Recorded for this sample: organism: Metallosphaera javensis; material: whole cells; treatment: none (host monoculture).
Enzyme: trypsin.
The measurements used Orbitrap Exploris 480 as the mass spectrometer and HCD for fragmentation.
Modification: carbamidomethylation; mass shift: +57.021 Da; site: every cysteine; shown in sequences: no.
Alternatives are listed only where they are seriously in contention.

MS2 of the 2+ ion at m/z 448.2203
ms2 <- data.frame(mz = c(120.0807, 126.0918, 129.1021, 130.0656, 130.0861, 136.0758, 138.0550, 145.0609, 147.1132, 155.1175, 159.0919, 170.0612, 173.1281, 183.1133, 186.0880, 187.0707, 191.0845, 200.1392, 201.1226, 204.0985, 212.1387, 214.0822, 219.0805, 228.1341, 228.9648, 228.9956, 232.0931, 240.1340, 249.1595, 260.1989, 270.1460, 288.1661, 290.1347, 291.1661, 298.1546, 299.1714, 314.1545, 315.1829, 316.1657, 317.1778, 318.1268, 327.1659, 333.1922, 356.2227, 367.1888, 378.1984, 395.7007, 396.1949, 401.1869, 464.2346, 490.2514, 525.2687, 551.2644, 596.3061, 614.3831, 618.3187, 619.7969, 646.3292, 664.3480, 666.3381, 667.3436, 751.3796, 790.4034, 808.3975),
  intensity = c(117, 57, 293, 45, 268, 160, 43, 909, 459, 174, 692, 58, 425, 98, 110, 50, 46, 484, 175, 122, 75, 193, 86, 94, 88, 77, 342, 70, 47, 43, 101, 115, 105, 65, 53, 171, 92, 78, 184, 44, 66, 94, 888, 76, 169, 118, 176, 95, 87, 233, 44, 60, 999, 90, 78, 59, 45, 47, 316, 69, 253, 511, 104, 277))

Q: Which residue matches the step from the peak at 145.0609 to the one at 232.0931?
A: Here the gap is 87.0322, a match for serine (S) with its residue mass of 87.0320.

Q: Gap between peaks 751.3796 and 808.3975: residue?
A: The step is 57.0179; glycine (G) has residue mass 57.0215 and matches it.

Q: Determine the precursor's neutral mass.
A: In daltons, 894.426, from (m/z − 1.00728) × 2.

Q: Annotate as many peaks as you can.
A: {"y1": 147.11, "y2": 333.19, "y3": 464.23, "y4": 551.26, "y5": 664.35, "y6": 751.38, "y7": 808.40, "b2": 145.06, "b3": 232.09, "y1-H2O": 129.10, "y1-NH3": 130.09, "y2-H2O": 315.18, "y2-NH3": 316.17, "y6-H2O(2+)": 367.19, "y7-H2O(2+)": 395.70, "y7-NH3(2+)": 396.19, "b3-H2O": 214.08, "b4-H2O": 327.17, "a3": 204.10, "int(SL-CO)": 173.13, "int(SL-H2O)": 183.11, "int(SM-CO)": 191.08, "int(SL)": 201.12, "int(SM)": 219.08, "int(MW-CO)": 290.13, "int(MW)": 318.13, "Imm-W": 159.09}

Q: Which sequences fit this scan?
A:
- SGSLSMWK, high

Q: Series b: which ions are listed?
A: b2 and b3.

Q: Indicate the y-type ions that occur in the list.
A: y1, y2, y3, y4, y5, y6 and y7.

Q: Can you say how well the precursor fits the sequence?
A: With a calculated m/z of 448.2207, the error comes to -1.0 ppm.